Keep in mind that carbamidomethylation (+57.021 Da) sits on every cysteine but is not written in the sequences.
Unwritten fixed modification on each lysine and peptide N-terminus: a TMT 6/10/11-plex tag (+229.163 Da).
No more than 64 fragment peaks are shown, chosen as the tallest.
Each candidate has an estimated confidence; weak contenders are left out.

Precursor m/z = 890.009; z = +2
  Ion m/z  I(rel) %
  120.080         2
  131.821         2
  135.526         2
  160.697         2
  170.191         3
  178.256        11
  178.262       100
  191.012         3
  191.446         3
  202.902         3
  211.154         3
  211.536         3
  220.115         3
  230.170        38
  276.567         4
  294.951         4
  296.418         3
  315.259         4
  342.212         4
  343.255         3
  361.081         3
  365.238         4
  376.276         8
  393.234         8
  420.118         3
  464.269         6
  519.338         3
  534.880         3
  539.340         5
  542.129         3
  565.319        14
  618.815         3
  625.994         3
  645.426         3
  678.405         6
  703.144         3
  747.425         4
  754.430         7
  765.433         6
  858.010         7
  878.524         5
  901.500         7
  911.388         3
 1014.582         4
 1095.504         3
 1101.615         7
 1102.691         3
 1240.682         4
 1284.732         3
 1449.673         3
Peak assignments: 376.276 (y(1) +K) | 539.340 (y(2) +Y) | 754.430 (y(4) +NT) | 901.500 (y(5) +F) | 1014.582 (y(6) +L) | 1101.615 (y(7) +S) | 393.234 (b(1) +Y) | 464.269 (b(2) +A) | 565.319 (b(3) +T) | 678.405 (b(4) +L) | 765.433 (b(5) +S) | 878.524 (b(6) +L) | 1240.682 (b(9) +FNT) | 747.425 (b(5)-H2O) | 365.238 (a(1)) | 120.080 (imm(F)) | 230.170 (whole tag)
Call: YATLSLFNTYK (confidence 99%)
Explained intensity: 39%; Bond coverage: 9 of 10; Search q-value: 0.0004; From protein: Protein PRRC2C isoform X2 (Prrc2c, A0A9J7JSD1); Protein's organism: Cricetulus griseus; Observed mass: 1778.003 Da; Order taken from the database: N8-T9

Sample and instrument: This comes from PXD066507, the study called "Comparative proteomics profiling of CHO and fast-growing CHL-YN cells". Species of origin: Cricetulus griseus. The protease here was trypsin. MS instrument: Orbitrap Fusion Lumos | fragmentation: HCD.